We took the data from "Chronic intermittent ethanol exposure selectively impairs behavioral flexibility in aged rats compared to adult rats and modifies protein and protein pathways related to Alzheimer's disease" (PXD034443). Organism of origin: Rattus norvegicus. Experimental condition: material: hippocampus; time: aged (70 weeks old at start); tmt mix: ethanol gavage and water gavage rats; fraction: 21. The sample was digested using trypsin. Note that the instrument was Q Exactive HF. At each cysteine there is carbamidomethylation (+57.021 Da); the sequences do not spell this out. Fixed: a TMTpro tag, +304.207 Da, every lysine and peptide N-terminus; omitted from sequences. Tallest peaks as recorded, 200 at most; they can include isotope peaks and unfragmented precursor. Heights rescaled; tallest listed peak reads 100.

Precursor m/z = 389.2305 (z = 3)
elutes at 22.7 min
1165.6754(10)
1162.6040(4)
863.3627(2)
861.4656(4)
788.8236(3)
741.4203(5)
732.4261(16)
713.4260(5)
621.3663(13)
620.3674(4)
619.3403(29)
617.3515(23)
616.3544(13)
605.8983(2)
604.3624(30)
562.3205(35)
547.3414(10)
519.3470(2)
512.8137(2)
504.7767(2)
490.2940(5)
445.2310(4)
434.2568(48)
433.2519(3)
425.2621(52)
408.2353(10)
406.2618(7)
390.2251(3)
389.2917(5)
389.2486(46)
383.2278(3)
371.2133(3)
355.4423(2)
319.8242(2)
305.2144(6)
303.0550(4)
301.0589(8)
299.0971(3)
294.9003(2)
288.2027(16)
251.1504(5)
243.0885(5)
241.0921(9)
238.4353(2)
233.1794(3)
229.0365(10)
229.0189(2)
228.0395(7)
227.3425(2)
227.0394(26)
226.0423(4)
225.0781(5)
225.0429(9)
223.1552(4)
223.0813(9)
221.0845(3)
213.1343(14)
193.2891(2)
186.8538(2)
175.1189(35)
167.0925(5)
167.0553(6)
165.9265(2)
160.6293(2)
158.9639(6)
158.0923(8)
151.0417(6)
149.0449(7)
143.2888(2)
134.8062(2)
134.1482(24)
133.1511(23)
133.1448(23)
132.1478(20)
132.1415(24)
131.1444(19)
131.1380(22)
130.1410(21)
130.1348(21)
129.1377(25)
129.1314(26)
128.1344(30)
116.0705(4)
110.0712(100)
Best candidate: EIGHHLR
Assignment confidence: high
Modifications: only the fixed ones
Elemental formula: C45[13C]7H85N15[15N]2O13
Calculated monoisotopic mass: 1164.6688 Da
Matched intensity: 71%
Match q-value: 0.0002
Source protein: Endophilin-A3 (Sh3gl3, O35180)
Position in protein: 153-159
Neutral mass: 1164.670 Da
Order taken from the database: none
Matched peaks:
imm H: 110.0712
tag reporter: 128.1344
tag reporter: 129.1314
tag reporter: 129.1377
tag reporter: 130.1348
tag reporter: 130.1410
tag reporter: 131.1380
tag reporter: 131.1444
tag reporter: 132.1415
tag reporter: 132.1478
tag reporter: 133.1448
tag reporter: 133.1511
tag reporter: 134.1482
y1-NH3: 158.0923
y1: 175.1189
y3^2: 213.1343
int HL-CO: 223.1552
int HL: 251.1504
y2: 288.2027
tag ion: 305.2144
b4^2: 371.2133
precursor-H2O^3: 383.2278
a1: 406.2618
y3-NH3: 408.2353
y3: 425.2621
b1: 434.2568
int IGHH: 445.2310
a2: 519.3470
b2: 547.3414
y4: 562.3205
b3: 604.3624
y5: 619.3403
a4: 713.4260
y6: 732.4261
b4: 741.4203
precursor: 1165.6754